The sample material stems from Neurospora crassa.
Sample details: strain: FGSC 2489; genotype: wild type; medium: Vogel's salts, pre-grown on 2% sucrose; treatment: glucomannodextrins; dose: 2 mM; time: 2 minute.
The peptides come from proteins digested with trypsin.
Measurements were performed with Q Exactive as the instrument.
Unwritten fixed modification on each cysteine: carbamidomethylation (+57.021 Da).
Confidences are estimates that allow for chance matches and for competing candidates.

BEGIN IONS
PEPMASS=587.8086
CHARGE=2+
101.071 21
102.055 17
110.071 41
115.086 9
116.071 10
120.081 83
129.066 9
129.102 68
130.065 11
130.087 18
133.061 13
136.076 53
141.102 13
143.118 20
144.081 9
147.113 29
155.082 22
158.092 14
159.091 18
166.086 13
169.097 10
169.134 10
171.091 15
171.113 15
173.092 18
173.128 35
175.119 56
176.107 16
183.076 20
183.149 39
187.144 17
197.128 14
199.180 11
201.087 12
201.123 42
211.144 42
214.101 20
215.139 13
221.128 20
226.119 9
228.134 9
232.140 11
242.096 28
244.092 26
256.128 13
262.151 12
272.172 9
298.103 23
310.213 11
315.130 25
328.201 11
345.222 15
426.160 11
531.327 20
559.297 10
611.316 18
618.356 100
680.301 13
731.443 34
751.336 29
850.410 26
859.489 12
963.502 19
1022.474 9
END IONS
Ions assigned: {"175.119": "y1", "232.140": "y2", "345.222": "y3", "531.327": "y5", "618.356": "y6", "731.443": "y7", "859.489": "y8", "201.087": "b2", "158.092": "y1-NH3", "328.201": "y3-NH3", "183.076": "b2-H2O", "298.103": "b3-H2O", "426.160": "b4-H2O", "102.055": "a1", "173.092": "a2", "315.130": "internal ADQ", "101.071": "imm. Q"}
Best match: EADQISSVLGR (0.99)
Mods: none | Chemical formula: C48H83N15O19 | Precursor mass error: +3.1 ppm | Intensity explained: 29% | Bonds covered: 8 of 10 | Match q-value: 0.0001 | Protein's organism: Neurospora crassa